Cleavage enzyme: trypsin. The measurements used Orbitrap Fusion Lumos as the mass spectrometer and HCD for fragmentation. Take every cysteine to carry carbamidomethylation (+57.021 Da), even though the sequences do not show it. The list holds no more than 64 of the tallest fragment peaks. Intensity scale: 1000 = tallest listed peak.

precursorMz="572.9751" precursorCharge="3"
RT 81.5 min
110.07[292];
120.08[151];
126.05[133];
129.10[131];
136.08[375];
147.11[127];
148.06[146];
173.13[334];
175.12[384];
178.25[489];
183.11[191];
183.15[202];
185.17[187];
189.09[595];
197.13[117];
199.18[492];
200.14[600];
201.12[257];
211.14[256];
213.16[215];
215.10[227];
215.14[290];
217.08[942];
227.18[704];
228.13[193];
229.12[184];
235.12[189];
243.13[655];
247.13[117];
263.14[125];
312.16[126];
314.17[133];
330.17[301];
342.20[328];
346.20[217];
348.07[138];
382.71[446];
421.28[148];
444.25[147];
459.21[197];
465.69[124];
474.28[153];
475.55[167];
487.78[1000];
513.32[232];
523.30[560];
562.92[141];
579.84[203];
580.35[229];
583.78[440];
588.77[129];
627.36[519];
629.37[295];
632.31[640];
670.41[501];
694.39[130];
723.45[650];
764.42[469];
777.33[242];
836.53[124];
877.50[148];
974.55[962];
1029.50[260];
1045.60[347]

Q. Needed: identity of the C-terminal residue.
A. R (arginine).

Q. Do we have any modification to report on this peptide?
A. Nope.

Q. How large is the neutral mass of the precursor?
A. Taking the proton mass 1.00728 off the m/z and then multiplying by 3 gives 1715.903 Da.

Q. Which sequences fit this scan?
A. NLLLPHEDDPVIWR (0.99)

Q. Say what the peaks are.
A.
- imm(H), 110.07
- y1, 175.12
- a2, 200.14
- b2, 228.13
- y3, 474.28
- y9^2+, 583.78
- y10^2+, 632.31
- y5, 670.41
- y8, 1029.50

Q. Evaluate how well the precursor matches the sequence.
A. Calculation gives m/z 572.9738, hence an error of +2.3 ppm.

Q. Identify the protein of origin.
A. Iron-sulfur cluster carrier protein (Moth_1654, Q2RHY3), residues 112 to 125; number of other genes with the same peptide: 2.